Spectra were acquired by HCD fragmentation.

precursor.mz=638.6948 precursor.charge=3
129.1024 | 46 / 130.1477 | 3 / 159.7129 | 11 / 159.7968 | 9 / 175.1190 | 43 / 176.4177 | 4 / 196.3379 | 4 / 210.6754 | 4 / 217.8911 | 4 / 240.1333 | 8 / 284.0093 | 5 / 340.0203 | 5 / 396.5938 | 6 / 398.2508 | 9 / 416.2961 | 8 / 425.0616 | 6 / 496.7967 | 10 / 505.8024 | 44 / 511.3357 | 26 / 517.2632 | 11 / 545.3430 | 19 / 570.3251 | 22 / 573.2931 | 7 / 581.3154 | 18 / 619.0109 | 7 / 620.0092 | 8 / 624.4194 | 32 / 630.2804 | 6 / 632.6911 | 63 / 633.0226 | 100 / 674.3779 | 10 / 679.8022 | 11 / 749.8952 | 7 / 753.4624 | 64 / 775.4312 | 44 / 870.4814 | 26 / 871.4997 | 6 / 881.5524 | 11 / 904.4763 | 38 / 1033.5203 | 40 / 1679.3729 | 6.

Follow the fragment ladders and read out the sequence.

Precursor (3+) at m/z 638.6948: neutral mass 1913.063 Da.

y ions read from the C-terminal end; the starting point is water plus a proton (19.018):
y1 175.1190: +156.1012 = R
y3 416.2961: +241.1771 = maybe K + L/I; order not shown
y4 545.3430: +129.0469 = E
y5 674.3779: +129.0349 = E
y6 775.4312: +101.0533 = T
y7 904.4763: +129.0451 = E
y8 1033.5203: +129.0440 = E
How far from the last y ion to MH+? 880.55 = a stretch that the mass alone does not identify

b series read N-terminus first; origin at a proton (1.007):
b ion 398.2508: +397.2435 = a stretch that the mass alone does not identify
b ion 511.3357: +113.0849 = L/I
b ion 624.4194: +113.0837 = L/I
b ion 753.4624: +129.0430 = E
b ion 881.5524: +128.0900 = K

The steps fix [397.2435]LLEKEETEE[241.1771]R, where a mass stands for residues that they leave open. L stands for leucine or isoleucine, which have the same mass.

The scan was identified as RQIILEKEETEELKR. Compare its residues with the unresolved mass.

- RQI: calculated 397.244, observed 397.2435
- LK: calculated 241.179, observed 241.1771
Peptide mass: 1913.058 Da (calculated).

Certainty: 99%
Annotated peaks: 175.1190 [y1]; 398.2508 [b3]; 416.2961 [y3]; 496.7967 [b8-H2O^2]; 505.8024 [b8^2]; 511.3357 [b4]; 517.2632 [y8^2]; 545.3430 [y4]; 570.3251 [b9^2]; 581.3154 [y9^2]; 624.4194 [b5]; 632.6911 [precursor-H2O^3]; 633.0226 [precursor-NH3^3]; 674.3779 [y5]; 749.8952 [b12^2]; 753.4624 [b6]; 775.4312 [y6]; 870.4814 [b14^2]; 881.5524 [b7]; 904.4763 [y7]; 1033.5203 [y8]